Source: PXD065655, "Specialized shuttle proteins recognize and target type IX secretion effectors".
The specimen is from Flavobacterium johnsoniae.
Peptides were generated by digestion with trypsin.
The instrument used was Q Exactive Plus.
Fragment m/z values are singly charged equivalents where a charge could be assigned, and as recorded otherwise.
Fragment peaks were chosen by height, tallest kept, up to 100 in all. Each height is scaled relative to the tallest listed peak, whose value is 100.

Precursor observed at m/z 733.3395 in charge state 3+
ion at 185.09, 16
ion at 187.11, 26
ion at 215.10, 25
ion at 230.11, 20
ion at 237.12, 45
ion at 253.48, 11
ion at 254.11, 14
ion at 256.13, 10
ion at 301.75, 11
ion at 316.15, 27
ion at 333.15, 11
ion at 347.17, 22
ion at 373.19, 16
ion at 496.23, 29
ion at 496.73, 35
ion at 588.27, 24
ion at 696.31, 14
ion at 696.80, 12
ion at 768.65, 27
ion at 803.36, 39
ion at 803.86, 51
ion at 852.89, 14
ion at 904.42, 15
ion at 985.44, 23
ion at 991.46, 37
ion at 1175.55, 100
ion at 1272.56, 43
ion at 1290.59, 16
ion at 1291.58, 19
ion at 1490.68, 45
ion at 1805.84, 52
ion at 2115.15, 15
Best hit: AGTYTVDVTS(fo)PSPENC(cam)TSRK (doubtful)
Observed mass: 2196.997 Da
Peak labels:
y8	991.46
y8 2+	496.23
y10	1175.55
y10 2+	588.27
y11	1290.59
y12 2+	696.31
y13	1490.68
y14 2+	803.36
y15 2+	852.89
y16	1805.84
b3	230.11
y11-H2O	1272.56
internal PS	185.09
internal VD-CO	187.11
internal VD	215.10
internal TVD	316.15
y8 2+ 13C	496.73
y14 2+ 13C	803.86